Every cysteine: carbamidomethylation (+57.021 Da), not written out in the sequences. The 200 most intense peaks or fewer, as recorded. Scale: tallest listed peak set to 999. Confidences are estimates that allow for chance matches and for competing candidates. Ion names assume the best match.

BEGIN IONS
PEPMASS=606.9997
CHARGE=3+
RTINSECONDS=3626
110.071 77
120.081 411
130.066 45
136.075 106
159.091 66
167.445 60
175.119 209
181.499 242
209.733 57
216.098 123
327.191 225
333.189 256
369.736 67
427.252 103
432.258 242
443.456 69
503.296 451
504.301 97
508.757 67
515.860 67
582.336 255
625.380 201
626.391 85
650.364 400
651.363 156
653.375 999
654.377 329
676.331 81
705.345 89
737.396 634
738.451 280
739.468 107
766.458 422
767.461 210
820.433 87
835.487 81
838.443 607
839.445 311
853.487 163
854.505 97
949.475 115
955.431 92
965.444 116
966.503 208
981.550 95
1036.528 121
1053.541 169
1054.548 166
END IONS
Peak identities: 120.081 Imm-F, 175.119 y1+, 216.098 internal SQ, 327.191 b7++, 333.189 y3+, 427.252 b9++, 432.258 y4+, 503.296 y5+, 504.301 y5+ iso1, 582.336 b6+, 625.380 a7+, 650.364 y6+, 651.363 y6+ iso1, 653.375 b7+, 654.377 b7+ iso1, 737.396 y7+, 766.458 b8+, 767.461 b8+ iso1, 820.433 y8-H2O+, 835.487 b9-H2O+, 838.443 y8+, 839.445 y8+ iso1, 853.487 b9+, 949.475 y9-NH3+, 966.503 y9+, 981.550 b10+, 1053.541 y10+, 1054.548 y10+ iso1
Possible identities:
1. SRLPGAALSQTSFAVASR (0.99)
Modifications: none
Formula: C78H131N25O25
Precursor mass error: +1.4 ppm
Bonds covered: 11 of 17
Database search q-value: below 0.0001
Organism: Toxoplasma gondii

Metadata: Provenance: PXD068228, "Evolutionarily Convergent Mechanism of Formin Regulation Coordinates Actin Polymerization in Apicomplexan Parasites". This one is from Toxoplasma gondii ME49. Conditions of this sample: strain: ME49; extract: in-gel tryptic digest. Digestion: trypsin. For these measurements the instrument was Orbitrap Eclipse.